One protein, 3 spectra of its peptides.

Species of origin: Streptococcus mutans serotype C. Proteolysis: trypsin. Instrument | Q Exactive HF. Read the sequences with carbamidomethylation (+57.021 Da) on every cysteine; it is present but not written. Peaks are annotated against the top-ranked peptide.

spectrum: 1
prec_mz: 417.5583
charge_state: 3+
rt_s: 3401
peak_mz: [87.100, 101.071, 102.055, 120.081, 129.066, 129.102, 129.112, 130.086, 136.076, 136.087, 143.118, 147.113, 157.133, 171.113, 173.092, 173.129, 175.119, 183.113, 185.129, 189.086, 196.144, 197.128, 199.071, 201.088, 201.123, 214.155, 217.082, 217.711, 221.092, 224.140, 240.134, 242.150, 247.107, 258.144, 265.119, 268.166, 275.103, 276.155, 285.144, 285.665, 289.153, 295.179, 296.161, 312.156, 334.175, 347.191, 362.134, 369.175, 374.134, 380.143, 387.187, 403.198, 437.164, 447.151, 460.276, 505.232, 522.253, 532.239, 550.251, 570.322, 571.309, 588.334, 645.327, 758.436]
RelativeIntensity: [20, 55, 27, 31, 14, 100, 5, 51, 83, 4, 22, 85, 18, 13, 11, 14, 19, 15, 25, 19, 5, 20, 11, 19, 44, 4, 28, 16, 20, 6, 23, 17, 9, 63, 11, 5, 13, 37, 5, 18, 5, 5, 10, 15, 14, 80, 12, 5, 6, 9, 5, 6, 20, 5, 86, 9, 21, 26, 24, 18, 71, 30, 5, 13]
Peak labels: 101.071 = immonium Q | 102.055 = immonium E | 129.102 = y1-18 | 130.086 = y1-17 | 136.076 = immonium Y | 143.118 = GL-28 internal | 147.113 = y1 | 157.133 = LA-28 internal | 171.113 = GL internal | 173.092 = AE-28 internal | 173.129 = a2 | 183.113 = b2-18 | 185.129 = LA internal | 189.086 = SE-28 internal | 199.071 = SE-18 internal | 201.088 = AE internal | 201.123 = b2 | 214.155 = LQ-28 internal | 217.082 = SE internal | 221.092 = YG internal | 242.150 = LQ internal | 258.144 = y2-18 | 276.155 = y2 | 285.665 = y5-18^2 | 312.156 = b3-18 | 334.175 = YGL internal | 347.191 = y3 | 362.134 = SEY-18 internal | 380.143 = SEY internal | 437.164 = SEYG internal | 460.276 = y4 | 522.253 = a5 | 532.239 = b5-18 | 550.251 = b5 | 570.322 = y5-18 | 571.309 = y5-17 | 588.334 = y5 | 645.327 = b6-18 | 758.436 = y7
Likeliest peptide: LSEYGLQLAEK
Reliability: firm

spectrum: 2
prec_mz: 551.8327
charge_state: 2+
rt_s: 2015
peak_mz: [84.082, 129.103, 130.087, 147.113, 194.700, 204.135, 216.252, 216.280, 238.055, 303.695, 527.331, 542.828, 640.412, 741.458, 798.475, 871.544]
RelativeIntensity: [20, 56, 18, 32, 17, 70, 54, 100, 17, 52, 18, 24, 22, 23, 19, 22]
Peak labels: 84.082 = immonium K-17 | 129.103 = y1-18 | 130.087 = y1-17 | 147.113 = y1 | 204.135 = y2 | 527.331 = b5 | 542.828 = precursor-18^2 | 640.412 = b6 | 741.458 = b7 | 798.475 = b8
Likeliest peptide: RLGLSLTGTGK
Reliability: firm

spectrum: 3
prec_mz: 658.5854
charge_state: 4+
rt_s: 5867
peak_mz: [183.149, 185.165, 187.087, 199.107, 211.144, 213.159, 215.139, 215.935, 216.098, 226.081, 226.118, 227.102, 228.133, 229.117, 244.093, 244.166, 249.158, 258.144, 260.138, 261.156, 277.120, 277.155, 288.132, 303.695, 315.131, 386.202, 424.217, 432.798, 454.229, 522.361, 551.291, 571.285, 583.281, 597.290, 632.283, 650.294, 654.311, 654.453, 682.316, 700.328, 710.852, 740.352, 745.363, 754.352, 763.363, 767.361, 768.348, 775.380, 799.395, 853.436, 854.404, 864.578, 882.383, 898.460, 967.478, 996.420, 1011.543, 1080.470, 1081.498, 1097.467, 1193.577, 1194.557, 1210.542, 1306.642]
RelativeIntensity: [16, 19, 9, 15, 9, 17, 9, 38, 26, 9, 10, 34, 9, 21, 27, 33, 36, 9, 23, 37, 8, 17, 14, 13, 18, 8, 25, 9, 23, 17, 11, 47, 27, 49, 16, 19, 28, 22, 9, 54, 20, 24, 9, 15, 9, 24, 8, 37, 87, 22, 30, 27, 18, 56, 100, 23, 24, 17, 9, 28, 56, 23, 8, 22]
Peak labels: 183.149 = a2 | 185.165 = LV-28 internal | 199.107 = PE-28 internal | 211.144 = b2 | 213.159 = LV internal | 216.098 = NE-28 internal | 226.081 = NE-18 internal | 227.102 = PE internal | 228.133 = IN internal | 229.117 = VE internal | 244.093 = NE internal | 261.156 = y2 | 315.131 = NEA internal | 424.217 = y3 | 454.229 = EINP internal | 571.285 = y4 | 597.290 = b10^2 | 682.316 = y5-18 | 700.328 = y5 | 710.852 = b12^2 | 740.352 = b6 | 775.380 = b13^2 | 799.395 = y6 | 853.436 = b7 | 898.460 = y7 | 967.478 = b8 | 1011.543 = y8 | 1193.577 = b10 | 1306.642 = b11
Likeliest peptide: LPERDEINPEINEALVVEFYNK
Reliability: firm

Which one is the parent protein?
Small ribosomal subunit protein uS4 (rpsD, P59133).

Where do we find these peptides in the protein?
RLGLSLTGTGK (14-24), LSEYGLQLAEK (44-54), LPERDEINPEINEALVVEFYNK (180-201).

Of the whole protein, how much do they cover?
covered=44; length=203 residues; coverage=22%